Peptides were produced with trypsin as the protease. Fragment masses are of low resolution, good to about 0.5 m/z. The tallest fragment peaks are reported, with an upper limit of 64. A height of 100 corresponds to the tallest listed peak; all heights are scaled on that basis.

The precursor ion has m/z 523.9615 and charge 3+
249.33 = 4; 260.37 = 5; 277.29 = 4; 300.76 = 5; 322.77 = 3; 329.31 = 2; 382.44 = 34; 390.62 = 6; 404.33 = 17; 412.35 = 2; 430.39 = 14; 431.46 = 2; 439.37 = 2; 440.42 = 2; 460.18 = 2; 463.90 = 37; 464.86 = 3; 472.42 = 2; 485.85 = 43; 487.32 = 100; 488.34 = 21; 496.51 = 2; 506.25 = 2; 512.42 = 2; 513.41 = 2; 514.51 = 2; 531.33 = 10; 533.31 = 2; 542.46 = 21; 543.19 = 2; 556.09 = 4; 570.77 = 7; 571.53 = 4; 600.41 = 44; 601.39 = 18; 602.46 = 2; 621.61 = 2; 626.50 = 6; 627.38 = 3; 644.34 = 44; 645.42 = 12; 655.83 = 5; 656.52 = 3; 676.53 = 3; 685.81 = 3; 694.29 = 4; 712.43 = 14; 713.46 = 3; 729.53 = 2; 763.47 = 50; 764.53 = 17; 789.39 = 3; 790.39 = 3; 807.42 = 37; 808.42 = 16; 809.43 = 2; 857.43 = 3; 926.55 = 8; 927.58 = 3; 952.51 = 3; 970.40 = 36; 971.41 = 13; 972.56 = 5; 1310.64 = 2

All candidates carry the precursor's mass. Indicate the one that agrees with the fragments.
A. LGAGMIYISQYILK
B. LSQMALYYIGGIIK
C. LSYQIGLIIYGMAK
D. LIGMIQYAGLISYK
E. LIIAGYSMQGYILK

Choice B, LSQMALYYIGGIIK.

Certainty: high
Explained peaks:
y5: 487.32
y7: 763.47
b6: 644.34
y6: 600.41
b8^2: 485.85
y8^2: 463.90
b7: 807.42
b8: 970.40
y7^2: 382.44
y5 M+1: 488.34
b9^2: 542.46
y6 M+1: 601.39
y7 M+1: 764.53
b7^2: 404.33
b7 M+1: 808.42
y4: 430.39
b13^2: 712.43
b8 M+1: 971.41
b6 M+1: 645.42
b5: 531.33
y8: 926.55
b10^2: 570.77
y6^2: 300.76
b12^2: 655.83
y10^2: 556.09
y8 M+1: 927.58
b7-18: 789.39
b8-18: 952.51
b4: 460.18
y11^2: 621.61
b12: 1310.64
y4-18: 412.35
y4 M+1: 431.46